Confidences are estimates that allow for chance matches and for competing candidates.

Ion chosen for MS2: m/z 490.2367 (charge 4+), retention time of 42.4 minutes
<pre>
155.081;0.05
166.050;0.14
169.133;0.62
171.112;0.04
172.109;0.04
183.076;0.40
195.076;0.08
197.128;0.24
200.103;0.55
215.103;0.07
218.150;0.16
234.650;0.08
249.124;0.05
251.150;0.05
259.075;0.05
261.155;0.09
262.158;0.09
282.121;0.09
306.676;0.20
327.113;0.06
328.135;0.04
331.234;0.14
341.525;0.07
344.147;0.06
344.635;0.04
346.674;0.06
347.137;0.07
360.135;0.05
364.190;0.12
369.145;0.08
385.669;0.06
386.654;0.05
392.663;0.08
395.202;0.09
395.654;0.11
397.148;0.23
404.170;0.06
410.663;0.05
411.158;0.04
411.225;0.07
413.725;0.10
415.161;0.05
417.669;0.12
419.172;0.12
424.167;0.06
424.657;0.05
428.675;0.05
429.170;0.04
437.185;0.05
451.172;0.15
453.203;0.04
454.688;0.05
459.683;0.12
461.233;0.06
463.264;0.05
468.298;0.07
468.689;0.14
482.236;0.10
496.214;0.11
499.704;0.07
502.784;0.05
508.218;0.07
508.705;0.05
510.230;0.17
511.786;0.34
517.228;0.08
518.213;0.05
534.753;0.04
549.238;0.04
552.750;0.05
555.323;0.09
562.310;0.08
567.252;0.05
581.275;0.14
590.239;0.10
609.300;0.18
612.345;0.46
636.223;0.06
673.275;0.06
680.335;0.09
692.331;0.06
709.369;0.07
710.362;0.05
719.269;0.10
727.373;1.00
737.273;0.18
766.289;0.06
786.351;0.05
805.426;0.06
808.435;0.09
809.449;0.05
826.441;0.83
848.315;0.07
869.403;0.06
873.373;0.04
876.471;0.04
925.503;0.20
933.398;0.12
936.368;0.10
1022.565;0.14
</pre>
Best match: AQM[+15.9949]GM[+15.9949]HFTPVVDGSHIAK [confident, 99%]
PTMs: oxidation on M3 and oxidation on M5
Elemental formula: C84H132N24O26S2
Calculated mass: 1956.9186 Da
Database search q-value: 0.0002
From protein: Carboxylic ester hydrolase (RvY_03940-1, A0A1D1UT99)
Location: 298-315
Assignments: internal PV-28 at 169.13; a2 at 172.11; b2-17 at 183.08; internal PV at 197.13; b2 at 200.10; internal VD at 215.10; y2 at 218.15; y4(2+) at 234.65; internal FT at 249.12; internal HI at 251.15; internal GSH at 282.12; y6(2+) at 306.68; y3 at 331.23; y10(3+) at 341.53; b6(2+) at 344.64; b3 at 347.14; y7(2+) at 364.19; internal GSHI at 395.20; internal DGSH at 397.15; internal PVVD at 411.23; y8(2+) at 413.73; b8-18(2+) at 459.68; y9(2+) at 463.26; y4 at 468.30; b8(2+) at 468.69; y10-18(2+) at 502.78; b9-17(2+) at 508.71; y10(2+) at 511.79; y5 at 555.32; y11(2+) at 562.31; y6 at 612.35; y7-18 at 709.37; y7 at 727.37; y8-18 at 808.44; y8 at 826.44; y9 at 925.50; b8 at 936.37; y10 at 1022.57

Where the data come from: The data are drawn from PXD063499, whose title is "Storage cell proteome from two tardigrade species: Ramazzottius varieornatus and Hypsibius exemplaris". Species listed for the study: Ramazzottius varieornatus and Hypsibius exemplaris. Recorded for this sample: material: storage cells; treatment: starved 48 h. Protease used: trypsin. Spectra were recorded on Orbitrap Exploris 480 using HCD fragmentation.